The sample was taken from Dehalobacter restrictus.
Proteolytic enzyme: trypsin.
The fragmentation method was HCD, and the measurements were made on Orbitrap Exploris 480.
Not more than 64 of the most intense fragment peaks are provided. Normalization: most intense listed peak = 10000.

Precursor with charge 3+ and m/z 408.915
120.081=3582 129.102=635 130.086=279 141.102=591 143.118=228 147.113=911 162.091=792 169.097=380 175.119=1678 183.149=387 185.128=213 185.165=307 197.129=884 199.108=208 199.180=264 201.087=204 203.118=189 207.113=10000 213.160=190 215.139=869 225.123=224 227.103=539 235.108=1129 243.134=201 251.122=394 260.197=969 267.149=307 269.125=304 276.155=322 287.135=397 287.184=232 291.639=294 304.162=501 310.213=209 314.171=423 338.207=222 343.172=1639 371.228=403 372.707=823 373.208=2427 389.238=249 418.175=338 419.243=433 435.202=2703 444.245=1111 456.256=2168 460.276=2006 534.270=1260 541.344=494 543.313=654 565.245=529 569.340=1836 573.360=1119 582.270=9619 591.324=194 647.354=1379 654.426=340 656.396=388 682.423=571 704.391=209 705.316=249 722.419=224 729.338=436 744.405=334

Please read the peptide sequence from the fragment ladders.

The neutral mass is 1223.723 Da for the 3+ precursor at m/z 408.915.

y ladder (C-terminus first), start = water + proton (19.018):
y1 147.113: +128.095 = K
y2 276.155: +129.042 = E
y3 373.208: +97.053 = P
y4 444.245: +71.037 = A
y5 543.313: +99.068 = V
y6 656.396: +113.083 = L/I
Interval from the last y ion to the full peptide (MH+): 568.33 = an open gap

b ladder, read from the N-terminal end, beginning with a proton (1.007):
b(n) 343.172: +342.165 = maybe R + W; order not shown
b(n) 456.256: +113.084 = L/I
b(n) 569.340: +113.084 = L/I
b(n) 682.423: +113.083 = L/I

Together the steps give (342.165 Da)LLLVAPEK, with each open stretch written as its mass. L is written for L/I.

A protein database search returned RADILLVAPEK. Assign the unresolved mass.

The gap of 342.165 is RAD, calculated 342.165.
The peptide's calculated mass is 1223.724 Da.

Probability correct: 99%
Explained peaks: 129.102 (y1-18) | 130.086 (y1-17) | 147.113 (y1) | 276.155 (y2) | 343.172 (b3) | 373.208 (y3) | 444.245 (y4) | 456.256 (b4) | 541.344 (a5) | 543.313 (y5) | 569.340 (b5) | 654.426 (a6) | 656.396 (y6) | 682.423 (b6)